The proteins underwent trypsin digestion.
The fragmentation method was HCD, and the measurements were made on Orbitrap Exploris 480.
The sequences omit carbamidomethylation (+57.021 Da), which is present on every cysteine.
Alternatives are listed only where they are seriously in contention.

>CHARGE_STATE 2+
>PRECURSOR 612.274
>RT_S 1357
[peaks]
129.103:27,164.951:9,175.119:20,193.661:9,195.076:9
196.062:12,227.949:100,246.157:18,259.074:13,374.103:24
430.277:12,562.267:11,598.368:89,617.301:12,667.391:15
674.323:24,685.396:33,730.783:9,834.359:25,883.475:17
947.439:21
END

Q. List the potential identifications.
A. {"EM[Oxidation]DM[Oxidation]SPAALAR": 0.99}

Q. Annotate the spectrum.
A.
175.119  y1+
246.157  y2+
430.277  y4+
598.368  y6+
685.396  y7+
667.391  y7-H2O+
259.074  b2-H2O+
374.103  b3-H2O+

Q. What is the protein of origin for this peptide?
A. Probable cysteine--tRNA ligase, mitochondrial (Cars2, A0AAX6PTI2, Heterocephalus glaber), residues 123 to 133 (shared; other genes: 1).